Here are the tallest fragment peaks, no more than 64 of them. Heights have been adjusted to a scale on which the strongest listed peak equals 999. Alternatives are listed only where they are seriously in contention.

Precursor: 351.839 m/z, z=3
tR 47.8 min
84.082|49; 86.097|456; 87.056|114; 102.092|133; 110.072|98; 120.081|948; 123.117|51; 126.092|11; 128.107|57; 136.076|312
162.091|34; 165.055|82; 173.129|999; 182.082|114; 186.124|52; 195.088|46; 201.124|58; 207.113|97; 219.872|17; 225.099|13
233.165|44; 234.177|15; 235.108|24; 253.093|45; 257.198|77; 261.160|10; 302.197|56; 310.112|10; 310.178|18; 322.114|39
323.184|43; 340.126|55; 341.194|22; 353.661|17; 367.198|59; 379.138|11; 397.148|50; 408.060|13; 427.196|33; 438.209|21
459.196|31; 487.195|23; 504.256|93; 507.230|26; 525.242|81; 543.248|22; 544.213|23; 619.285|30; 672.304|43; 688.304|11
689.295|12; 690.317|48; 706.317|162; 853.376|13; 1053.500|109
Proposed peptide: SLFSDHGKY (high)
Modified residues: none
Formula: C48H68N12O15
Theoretical neutral mass: 1052.4927 Da
Share of listed intensity explained: 81%
Backbone bonds with an ion: 7 of 8
Source protein: Histamine N-methyltransferase (HNMT, P50135)
Protein positions: 7-15
Protein's organism: Homo sapiens
Precursor neutral mass: 1052.495 Da
Stretches of unproven order: S1-L2
Fragment ions:
- imm K-NH3, 84.082
- imm L/I, 86.097
- imm H, 110.072
- imm F, 120.081
- imm Y, 136.076
- a2, 173.129
- y1, 182.082
- GK internal, 186.124
- HG internal, 195.088
- b2, 201.124
- FS-CO internal, 207.113
- DH-CO internal, 225.099
- LF-CO internal, 233.165
- FS internal, 235.108
- DH internal, 253.093
- LF internal, 261.160
- DHG internal, 310.112
- y2, 310.178
- SDH-H2O internal, 322.114
- HGK internal, 323.184
- SDH internal, 340.126
- y6^2+, 353.661
- y3, 367.198
- SDHG internal, 397.148
- y7^2+, 427.196
- DHGK internal, 438.209
- FSDH internal, 487.195
- y4, 504.256
- y5, 619.285
- y6-H2O, 688.304
- y6-NH3, 689.295
- y6, 706.317
- precursor, 1053.500

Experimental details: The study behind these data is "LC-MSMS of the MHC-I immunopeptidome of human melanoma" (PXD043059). The biological source of the sample is Homo sapiens. The sample: extract: MHC class I immunoprecipitated peptides. The experiment did not involve protease digestion of the sample. The spectra were recorded on orbitrap.